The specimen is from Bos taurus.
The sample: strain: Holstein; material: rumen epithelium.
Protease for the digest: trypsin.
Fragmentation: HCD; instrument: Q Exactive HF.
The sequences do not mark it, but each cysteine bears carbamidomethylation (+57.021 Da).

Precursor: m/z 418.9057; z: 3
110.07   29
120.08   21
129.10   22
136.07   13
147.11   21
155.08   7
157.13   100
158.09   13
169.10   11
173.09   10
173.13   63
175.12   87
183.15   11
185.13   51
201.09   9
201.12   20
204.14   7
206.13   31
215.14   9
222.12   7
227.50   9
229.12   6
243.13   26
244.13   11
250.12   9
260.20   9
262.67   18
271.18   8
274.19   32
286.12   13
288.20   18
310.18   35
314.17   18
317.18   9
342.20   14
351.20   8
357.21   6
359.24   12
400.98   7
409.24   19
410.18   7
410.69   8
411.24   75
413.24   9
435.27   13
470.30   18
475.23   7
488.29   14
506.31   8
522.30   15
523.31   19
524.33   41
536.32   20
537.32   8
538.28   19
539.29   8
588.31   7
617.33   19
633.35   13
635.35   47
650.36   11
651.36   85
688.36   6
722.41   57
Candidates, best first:
* KDLIPAEEALR [99%]
Monoisotopic mass: 1253.6980 Da
Precursor mass error: -2.1 ppm
Explained intensity: 16%
Bond coverage: 9 of 10
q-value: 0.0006
Protein match: Plectin (PLEC, A0A3Q1MRS3)
Protein positions: 3953-3963
Neutral mass: 1253.695 Da
Residues the ladder does not order: K1-D2
Fragment matches: 175.12 -> y1 | 288.20 -> y2 | 359.24 -> y3 | 488.29 -> y4 | 617.33 -> y5 | 688.36 -> y6 | 244.13 -> b2 | 357.21 -> b3 | 470.30 -> b4 | 158.09 -> y1-NH3 | 271.18 -> y2-NH3